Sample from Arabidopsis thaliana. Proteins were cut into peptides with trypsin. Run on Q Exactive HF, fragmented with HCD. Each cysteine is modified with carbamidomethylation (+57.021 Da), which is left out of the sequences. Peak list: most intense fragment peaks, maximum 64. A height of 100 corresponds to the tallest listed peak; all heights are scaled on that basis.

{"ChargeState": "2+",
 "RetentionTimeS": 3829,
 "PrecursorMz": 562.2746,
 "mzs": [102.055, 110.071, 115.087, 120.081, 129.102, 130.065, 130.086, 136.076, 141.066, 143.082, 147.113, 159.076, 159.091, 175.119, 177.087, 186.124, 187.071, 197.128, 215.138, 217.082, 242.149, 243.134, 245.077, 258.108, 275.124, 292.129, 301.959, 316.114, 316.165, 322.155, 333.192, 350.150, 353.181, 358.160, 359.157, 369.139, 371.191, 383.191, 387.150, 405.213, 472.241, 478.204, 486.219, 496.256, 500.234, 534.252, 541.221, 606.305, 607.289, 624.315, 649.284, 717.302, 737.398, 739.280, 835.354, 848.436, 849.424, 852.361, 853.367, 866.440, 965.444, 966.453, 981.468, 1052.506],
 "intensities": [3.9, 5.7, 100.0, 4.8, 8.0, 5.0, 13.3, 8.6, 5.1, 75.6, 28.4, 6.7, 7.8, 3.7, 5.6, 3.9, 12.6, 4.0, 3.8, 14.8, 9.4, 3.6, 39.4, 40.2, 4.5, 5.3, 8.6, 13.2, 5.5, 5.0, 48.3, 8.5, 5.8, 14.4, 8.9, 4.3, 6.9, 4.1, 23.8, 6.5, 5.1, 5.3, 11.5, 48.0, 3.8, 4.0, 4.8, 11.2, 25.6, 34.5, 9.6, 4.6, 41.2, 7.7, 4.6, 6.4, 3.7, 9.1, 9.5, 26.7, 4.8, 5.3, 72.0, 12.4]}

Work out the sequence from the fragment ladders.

The precursor is at m/z 562.2746, its charge is 2+, and its neutral mass is 1122.535 Da.

y-ion ladder, read starting at the C-terminus, from H2O plus a proton (19.018):
y1 147.113: +128.095 = K
y2 333.192: +186.079 = W
y3 496.256: +163.064 = Y
y4 624.315: +128.059 = Q
y5 737.398: +113.083 = L/I
y6 866.440: +129.042 = E
y7 981.468: +115.028 = D
y8 1052.506: +71.038 = A
MH+ - last y ion: 71.04 = A

For the b series, read from the N-terminus and start from a proton (1.007):
b2 143.082: +142.075 = perhaps A + A
b3 258.108: +115.026 = D
b4 387.150: +129.042 = E
b5 500.234: +113.084 = L/I

Match: AADEIQYWK, calculated mass 1122.535 Da. Telling L from I takes more than these masses.

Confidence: almost certain
Fragment assignments:
147.11 y1
333.19 y2
496.26 y3
624.32 y4
737.40 y5
866.44 y6
981.47 y7
1052.51 y8
143.08 b2
258.11 b3
387.15 b4
500.23 b5
129.10 y1-H2O
130.09 y1-NH3
316.17 y2-NH3
606.31 y4-H2O
607.29 y4-NH3
848.44 y6-H2O
369.14 b4-H2O
115.09 a2
359.16 a4
472.24 a5
159.08 int AD-CO
187.07 int AD
215.14 int EI-CO
217.08 int DE-CO
242.15 int IQ
243.13 int EI
245.08 int DE
292.13 int QY
316.11 int ADE
322.16 int YW-CO
350.15 int YW
353.18 int EIQ-H2O
358.16 int DEI
371.19 int EIQ
405.21 int IQY
486.22 int DEIQ
534.25 int EIQY
102.06 Imm-E
136.08 Imm-Y
159.09 Imm-W
Probably mixed in: HHDGYELLPSGPSDSA, 3+, precursor 561.25. Ions: y2 177.09, b2 275.12, y8 717.30, b6 739.28, b7 852.36, b8 965.44